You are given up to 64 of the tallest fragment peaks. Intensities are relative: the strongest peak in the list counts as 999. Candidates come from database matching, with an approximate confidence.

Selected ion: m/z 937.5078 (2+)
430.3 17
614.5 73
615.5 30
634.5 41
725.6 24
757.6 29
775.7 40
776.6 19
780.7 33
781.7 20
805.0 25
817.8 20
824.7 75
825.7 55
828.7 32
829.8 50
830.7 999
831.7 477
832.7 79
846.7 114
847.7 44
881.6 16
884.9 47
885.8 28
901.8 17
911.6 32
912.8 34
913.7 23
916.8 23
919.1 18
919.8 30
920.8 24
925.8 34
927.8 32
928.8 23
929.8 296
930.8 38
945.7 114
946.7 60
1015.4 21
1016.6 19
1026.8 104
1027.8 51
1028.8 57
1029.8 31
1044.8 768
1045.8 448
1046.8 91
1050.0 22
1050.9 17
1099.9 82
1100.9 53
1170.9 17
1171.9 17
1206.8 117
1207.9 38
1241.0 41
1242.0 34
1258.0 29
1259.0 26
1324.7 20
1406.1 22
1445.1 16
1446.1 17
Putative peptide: EVQIFSAAVVPVGFNPIS (confidence 0.90)
Mods: none
Chemical formula: C88H136N20O25
Monoisotopic mass: 1872.9985 Da
Share of listed intensity explained: 78%
Source protein: LamG-like jellyroll fold domain-containing protein (SELMODRAFT_443264, D8RZZ1)
Position in protein: 221-238
Cleavage: one end was not made by the enzyme
Order taken from the database: E1-F5, S6-A7, P11-V12, G13-F14, N15-S18
Ion assignments: 634.5 = y6 | 757.6 = b7-18 | 775.7 = b7 | 776.6 = b7 iso1 | 828.7 = b8-18 | 830.7 = y8 | 831.7 = y8 iso1 | 846.7 = b8 | 847.7 = b8 iso1 | 911.6 = y9-18 | 912.8 = y9-17 | 913.7 = y9-17 iso1 | 927.8 = b9-18 | 928.8 = b9-18 iso1 | 929.8 = y9 | 930.8 = y9 iso1 | 945.7 = b9 | 946.7 = b9 iso1 | 1026.8 = b10-18 | 1028.8 = y10 | 1029.8 = y10 iso1 | 1044.8 = b10 | 1045.8 = b10 iso1 | 1099.9 = y11 | 1100.9 = y11 iso1 | 1241.0 = b12 | 1242.0 = b12 iso1 | 1258.0 = y13 | 1259.0 = y13 iso1 | 1445.1 = b14 | 1446.1 = b14 iso1

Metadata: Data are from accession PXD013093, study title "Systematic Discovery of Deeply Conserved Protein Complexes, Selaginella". The sample was prepared from Selaginella moellendorffii. Sample conditions: run type: fraction series; material: green tissue; extract: native protein extract, size exclusion chromatography; fraction: SEC fraction 26. Proteins were proteolysed with trypsin. Acquisition instrument: Orbitrap Fusion Lumos. Expect fragment mass errors of up to 0.5 m/z.